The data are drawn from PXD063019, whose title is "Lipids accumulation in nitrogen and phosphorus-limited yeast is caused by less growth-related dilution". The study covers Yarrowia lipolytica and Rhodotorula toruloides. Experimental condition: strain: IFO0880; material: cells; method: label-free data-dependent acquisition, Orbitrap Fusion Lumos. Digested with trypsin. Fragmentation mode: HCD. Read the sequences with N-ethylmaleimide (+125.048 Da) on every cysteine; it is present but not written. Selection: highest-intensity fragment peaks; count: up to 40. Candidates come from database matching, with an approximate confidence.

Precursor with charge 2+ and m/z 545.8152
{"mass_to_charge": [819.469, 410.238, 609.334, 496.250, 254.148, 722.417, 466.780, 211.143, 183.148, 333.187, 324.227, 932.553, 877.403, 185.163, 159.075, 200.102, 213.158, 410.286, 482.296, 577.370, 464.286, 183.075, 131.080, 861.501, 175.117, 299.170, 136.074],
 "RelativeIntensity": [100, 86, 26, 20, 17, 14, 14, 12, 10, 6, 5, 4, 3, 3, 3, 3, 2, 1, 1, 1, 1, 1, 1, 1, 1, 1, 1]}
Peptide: ASLPLIYGTR
Probability correct: 0.99
Alternatives: none
Mods: none; Precursor mass error: -2.2 ppm; Share of listed intensity explained: 95%; Precursor neutral mass: 1089.616 Da
Peak labels:
| m/z | ion |
|---|---|
| 131.08 | a2+ |
| 136.07 | imm(Y) |
| 159.08 | b2+ |
| 175.12 | y1+ |
| 183.15 | internal-LP-CO |
| 211.14 | internal-LP |
| 254.15 | b3-H2O+ |
| 324.23 | internal-LPL |
| 333.19 | y3+ |
| 410.24 | y7++ |
| 464.29 | b5-H2O+ |
| 466.78 | y8++ |
| 482.30 | b5+ |
| 496.25 | y4+ |
| 577.37 | b6-H2O+ |
| 609.33 | y5+ |
| 722.42 | y6+ |
| 819.47 | y7+ |
| 932.55 | y8+ |